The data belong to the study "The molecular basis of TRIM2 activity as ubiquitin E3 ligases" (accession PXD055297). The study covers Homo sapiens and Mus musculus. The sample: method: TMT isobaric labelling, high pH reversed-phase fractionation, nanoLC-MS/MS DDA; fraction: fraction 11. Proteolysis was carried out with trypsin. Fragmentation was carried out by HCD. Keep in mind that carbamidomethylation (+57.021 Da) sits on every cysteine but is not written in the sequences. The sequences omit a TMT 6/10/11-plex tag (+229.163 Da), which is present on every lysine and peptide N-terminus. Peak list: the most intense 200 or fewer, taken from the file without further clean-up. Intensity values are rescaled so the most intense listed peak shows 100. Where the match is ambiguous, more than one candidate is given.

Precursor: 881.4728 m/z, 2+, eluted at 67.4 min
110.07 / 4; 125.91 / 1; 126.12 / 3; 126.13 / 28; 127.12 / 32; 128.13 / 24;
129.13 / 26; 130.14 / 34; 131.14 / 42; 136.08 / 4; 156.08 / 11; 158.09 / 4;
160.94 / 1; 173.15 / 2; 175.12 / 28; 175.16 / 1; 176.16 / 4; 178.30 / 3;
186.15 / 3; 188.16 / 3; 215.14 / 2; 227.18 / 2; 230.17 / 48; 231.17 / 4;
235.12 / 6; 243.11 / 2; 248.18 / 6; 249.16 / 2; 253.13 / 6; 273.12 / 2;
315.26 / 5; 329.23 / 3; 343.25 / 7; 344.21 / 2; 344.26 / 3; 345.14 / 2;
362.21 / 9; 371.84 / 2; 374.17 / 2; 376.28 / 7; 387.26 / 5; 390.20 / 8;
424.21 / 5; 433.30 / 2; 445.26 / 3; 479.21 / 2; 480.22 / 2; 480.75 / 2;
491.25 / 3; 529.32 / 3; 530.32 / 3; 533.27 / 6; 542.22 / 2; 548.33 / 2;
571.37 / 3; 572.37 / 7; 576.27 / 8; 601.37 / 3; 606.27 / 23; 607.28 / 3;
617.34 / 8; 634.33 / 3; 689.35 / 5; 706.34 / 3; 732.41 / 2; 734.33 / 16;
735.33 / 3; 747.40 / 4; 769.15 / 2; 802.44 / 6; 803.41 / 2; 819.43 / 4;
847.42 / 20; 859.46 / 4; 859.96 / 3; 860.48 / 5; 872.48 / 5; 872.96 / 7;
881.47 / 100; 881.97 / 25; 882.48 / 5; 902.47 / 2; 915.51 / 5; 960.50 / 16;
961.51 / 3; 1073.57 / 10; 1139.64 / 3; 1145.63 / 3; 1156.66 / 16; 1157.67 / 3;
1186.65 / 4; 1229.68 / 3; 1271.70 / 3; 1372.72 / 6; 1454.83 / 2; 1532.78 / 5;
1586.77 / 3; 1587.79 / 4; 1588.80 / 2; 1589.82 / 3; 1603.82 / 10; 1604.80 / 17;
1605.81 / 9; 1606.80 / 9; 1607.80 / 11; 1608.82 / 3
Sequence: CTDQLLLLGQTDR, probability 99%
PTMs: only the fixed ones | Formula: C71[13C]4H129N20[15N]O25S | Calculated monoisotopic mass: 1760.9294 Da | Intensity explained: 69% | Bond coverage: 9 of 12 | Neutral mass: 1760.931 Da | Order not fixed by the main ion series: G9-D12
Marked peaks: 126.12 = reporter, 126.13 = reporter, 127.12 = reporter, 128.13 = reporter, 129.13 = reporter, 130.14 = reporter, 131.14 = reporter, 158.09 = y1-NH3, 175.12 = y1, 227.18 = internal-LL, 230.17 = tag ion, 231.17 = tag ion M+1, 273.12 = y2-NH3, 362.21 = a1, 374.17 = y3-NH3, 390.20 = b1, 491.25 = b2, 576.27 = y5, 606.27 = b3, 607.28 = b3 M+1, 689.35 = y6, 734.33 = b4, 802.44 = y7, 847.42 = b5, 872.48 = prec-H2O^2+, 872.96 = prec-NH3^2+, 881.47 = prec^2+, 881.97 = prec^2+ M+1, 882.48 = prec^2+ M+2, 915.51 = y8, 960.50 = b6, 961.51 = b6 M+1, 1073.57 = b7, 1139.64 = y10-NH3, 1156.66 = y10, 1186.65 = b8, 1271.70 = y11, 1372.72 = y12, 1587.79 = b12, 1588.80 = b12 M+1